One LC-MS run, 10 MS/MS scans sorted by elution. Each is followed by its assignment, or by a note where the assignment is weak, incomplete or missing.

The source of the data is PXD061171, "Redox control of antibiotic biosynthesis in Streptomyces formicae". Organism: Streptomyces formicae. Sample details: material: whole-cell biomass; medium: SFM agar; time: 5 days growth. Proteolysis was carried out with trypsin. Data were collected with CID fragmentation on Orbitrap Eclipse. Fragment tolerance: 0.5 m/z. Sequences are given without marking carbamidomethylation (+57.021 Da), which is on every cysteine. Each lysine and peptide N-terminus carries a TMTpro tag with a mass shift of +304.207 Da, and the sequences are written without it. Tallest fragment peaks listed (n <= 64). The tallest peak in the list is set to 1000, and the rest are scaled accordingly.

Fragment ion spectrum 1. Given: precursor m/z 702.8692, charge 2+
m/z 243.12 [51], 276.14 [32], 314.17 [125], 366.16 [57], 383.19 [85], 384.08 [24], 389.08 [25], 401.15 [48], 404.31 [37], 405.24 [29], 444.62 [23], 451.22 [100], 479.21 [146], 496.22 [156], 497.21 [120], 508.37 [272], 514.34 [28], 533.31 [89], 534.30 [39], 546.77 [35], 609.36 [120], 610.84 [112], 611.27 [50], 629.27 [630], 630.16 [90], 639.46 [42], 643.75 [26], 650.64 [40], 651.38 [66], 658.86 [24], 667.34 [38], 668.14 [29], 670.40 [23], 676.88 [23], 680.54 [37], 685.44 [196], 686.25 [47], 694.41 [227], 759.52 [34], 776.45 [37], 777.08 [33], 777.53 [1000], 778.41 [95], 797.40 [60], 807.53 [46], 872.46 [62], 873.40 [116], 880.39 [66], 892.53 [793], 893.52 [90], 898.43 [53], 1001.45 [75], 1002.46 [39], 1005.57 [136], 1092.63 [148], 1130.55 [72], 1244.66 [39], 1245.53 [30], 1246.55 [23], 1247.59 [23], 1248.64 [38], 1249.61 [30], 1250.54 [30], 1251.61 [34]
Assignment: VEPPTGDETR, very weak
Measured neutral mass: 1403.724 Da
Peak identities:
533.31  b2
1001.45  y9
872.46  y8
534.30  b2 iso1
1002.46  y9 iso1
404.31  b1
276.14  y2

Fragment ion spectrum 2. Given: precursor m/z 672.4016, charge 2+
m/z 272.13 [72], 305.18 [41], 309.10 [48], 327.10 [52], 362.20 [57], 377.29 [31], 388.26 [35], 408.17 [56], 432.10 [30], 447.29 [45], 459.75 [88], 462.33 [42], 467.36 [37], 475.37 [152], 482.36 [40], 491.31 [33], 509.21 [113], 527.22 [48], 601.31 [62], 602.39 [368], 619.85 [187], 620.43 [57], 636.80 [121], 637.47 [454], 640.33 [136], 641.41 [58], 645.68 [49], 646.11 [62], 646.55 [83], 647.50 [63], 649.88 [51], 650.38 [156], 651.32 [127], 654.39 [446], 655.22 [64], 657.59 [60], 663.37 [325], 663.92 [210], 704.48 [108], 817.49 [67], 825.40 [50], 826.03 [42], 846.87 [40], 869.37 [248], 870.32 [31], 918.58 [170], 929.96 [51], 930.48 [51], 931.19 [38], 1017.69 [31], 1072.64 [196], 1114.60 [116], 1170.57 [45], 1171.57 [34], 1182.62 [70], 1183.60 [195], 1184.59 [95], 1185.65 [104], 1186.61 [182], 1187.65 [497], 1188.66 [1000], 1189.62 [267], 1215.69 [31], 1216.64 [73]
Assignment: not identified
Measured neutral mass: 1342.789 Da

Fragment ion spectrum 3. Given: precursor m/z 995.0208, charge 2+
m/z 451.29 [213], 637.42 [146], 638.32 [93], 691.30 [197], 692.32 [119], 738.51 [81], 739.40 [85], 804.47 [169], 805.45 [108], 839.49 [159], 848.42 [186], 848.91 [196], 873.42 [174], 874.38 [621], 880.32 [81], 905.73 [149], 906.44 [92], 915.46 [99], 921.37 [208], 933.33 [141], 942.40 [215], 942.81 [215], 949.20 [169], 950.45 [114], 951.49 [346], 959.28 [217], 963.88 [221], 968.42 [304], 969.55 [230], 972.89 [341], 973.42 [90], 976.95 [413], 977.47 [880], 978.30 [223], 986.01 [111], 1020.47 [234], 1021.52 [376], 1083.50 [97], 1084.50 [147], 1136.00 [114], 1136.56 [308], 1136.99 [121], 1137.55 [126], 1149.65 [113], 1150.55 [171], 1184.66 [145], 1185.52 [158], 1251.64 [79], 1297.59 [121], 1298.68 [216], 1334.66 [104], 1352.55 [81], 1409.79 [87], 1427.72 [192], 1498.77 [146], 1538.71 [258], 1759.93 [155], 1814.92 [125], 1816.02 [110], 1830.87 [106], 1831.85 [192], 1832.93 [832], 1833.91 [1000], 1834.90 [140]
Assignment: none found
Measured neutral mass: 1988.027 Da

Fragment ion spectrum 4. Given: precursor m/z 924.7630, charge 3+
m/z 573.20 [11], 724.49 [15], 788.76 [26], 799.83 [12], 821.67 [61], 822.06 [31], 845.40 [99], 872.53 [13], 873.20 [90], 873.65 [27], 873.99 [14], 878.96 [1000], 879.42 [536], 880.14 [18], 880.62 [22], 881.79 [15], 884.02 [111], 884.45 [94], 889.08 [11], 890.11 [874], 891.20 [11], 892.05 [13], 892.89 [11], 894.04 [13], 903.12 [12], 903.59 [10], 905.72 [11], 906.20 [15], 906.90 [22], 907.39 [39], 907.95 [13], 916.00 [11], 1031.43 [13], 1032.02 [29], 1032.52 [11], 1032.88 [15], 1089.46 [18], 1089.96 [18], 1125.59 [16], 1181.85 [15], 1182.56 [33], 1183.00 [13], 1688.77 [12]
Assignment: not identified
Measured neutral mass: 2771.267 Da

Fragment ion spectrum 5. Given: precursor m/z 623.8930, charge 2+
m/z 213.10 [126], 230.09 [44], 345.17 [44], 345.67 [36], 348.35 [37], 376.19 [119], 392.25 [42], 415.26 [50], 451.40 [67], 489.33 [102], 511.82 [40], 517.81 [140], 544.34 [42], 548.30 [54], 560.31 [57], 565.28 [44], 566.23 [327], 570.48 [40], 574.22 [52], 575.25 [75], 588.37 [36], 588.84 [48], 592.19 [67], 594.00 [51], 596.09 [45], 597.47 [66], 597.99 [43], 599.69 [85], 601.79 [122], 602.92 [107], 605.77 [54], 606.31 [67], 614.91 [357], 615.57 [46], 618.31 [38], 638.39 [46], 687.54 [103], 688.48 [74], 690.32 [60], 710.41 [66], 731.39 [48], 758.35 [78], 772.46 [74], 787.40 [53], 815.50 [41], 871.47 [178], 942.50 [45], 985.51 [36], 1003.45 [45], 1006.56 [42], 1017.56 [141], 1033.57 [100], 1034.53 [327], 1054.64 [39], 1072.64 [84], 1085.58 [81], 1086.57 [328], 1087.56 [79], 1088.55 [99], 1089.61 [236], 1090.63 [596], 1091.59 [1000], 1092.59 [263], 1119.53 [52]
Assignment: AVVLGGALSR, moderate
Measured neutral mass: 1245.771 Da
Peak identities:
614.91  parent-H2O++
871.47  y9
376.19  b1
687.54  b4
1072.64  b9
772.46  y8
560.31  y6
574.22  b3
1054.64  b9-H2O
348.35  a1
985.51  b8

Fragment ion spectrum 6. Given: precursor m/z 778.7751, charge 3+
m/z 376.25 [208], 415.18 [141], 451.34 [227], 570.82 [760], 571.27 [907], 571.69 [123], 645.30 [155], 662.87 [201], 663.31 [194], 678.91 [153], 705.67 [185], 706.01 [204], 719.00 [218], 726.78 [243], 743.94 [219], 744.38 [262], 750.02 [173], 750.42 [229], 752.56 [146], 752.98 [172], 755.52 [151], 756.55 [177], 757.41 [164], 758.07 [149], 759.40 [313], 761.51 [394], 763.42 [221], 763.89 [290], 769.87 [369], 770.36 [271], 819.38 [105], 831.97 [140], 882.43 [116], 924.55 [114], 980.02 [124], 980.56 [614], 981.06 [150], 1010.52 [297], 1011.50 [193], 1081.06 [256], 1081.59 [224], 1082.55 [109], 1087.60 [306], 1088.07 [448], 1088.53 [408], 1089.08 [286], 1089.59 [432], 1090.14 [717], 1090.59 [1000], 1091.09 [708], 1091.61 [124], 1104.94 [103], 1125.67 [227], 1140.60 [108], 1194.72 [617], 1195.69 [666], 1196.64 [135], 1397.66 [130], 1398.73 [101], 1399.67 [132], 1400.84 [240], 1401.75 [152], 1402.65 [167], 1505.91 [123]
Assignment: APAERPVDLAPSAGPLLAER, strong
Matched intensity: 23%
Measured neutral mass: 2333.303 Da
Peak identities:
571.27  b8++
1194.72  y12
1010.52  y10
1081.06  b19++
1081.59  y11
376.25  b1
662.87  b10++
1011.50  y10 iso1
755.52  y7
981.06  b17++
415.18  b5++
980.02  y19++
1505.91  y15
1082.55  y11 iso1
1140.60  b8
819.38  b14++

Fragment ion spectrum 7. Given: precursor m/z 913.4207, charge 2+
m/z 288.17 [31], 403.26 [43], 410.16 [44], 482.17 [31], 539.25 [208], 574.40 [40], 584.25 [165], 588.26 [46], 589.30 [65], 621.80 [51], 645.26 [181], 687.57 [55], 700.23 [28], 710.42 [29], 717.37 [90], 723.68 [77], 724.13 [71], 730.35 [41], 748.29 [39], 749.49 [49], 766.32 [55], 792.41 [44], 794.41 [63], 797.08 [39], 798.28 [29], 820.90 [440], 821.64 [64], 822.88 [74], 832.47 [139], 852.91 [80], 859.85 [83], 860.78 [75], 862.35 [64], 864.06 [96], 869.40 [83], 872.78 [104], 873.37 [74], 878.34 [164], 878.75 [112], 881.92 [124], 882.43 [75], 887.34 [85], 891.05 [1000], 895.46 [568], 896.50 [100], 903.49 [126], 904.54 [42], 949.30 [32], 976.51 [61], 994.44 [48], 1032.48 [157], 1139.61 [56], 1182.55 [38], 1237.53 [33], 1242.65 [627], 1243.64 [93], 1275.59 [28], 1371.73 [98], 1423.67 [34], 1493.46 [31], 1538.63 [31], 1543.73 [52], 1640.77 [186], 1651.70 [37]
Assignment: not identified
Measured neutral mass: 1824.827 Da

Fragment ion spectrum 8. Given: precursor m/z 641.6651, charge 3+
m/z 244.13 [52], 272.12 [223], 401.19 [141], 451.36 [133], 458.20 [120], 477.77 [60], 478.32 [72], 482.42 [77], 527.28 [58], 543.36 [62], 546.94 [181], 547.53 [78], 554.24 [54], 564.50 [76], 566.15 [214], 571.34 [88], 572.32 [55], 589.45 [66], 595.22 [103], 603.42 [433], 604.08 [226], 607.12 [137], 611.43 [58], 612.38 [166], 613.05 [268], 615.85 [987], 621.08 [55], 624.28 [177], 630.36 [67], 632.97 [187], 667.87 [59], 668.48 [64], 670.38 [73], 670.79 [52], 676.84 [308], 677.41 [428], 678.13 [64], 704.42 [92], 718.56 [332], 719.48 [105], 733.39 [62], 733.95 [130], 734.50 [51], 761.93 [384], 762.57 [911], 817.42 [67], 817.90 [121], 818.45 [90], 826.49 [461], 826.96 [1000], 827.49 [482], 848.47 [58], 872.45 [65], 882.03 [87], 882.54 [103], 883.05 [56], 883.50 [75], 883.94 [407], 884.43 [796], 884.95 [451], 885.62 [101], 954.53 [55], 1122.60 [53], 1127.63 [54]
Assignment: none found
Measured neutral mass: 1921.973 Da

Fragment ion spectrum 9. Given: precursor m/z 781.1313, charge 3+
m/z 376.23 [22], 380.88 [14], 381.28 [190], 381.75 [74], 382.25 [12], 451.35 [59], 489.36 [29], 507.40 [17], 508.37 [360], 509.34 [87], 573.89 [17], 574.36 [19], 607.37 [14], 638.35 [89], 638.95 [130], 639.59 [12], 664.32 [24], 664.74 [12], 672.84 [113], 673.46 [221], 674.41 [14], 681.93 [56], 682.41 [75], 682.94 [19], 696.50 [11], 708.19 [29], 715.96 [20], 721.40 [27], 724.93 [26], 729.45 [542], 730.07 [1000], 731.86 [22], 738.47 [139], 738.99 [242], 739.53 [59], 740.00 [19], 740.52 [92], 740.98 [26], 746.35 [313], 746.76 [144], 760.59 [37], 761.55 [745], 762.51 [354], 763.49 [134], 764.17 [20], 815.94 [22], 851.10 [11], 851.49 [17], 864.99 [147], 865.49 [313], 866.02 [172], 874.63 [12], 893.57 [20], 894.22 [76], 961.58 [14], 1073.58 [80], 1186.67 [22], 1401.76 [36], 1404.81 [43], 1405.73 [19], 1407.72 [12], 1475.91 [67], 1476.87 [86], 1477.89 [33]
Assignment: no confident match
Measured neutral mass: 2340.372 Da

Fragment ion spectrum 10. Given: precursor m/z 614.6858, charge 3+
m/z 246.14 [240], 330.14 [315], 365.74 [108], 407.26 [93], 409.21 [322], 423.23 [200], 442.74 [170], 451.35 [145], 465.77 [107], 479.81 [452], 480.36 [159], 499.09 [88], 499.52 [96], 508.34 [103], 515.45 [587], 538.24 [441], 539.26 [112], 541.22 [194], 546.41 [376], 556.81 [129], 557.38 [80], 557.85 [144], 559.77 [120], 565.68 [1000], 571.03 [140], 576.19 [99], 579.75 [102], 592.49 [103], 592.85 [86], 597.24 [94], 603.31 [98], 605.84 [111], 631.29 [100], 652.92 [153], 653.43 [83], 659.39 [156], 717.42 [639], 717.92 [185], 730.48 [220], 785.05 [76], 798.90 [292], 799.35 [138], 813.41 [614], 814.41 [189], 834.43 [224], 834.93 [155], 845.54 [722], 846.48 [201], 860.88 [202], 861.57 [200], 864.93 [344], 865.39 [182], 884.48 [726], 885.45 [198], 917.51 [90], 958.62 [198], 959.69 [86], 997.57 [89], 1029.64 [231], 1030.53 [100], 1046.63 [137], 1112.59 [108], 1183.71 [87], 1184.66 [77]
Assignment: GIALADGGERQVPVR, weak
Measured neutral mass: 1841.036 Da
Peak identities:
845.54  b6
546.41  b3
834.43  b14++
730.48  b5
846.48  b6 iso1
442.74  y7++ or b7-H2O++
480.36  b8++
659.39  b4
556.81  y10++
1112.59  y10
592.49  y11++
499.52  y9++
997.57  y9
1183.71  y11
1184.66  y11 iso1
785.05  b13++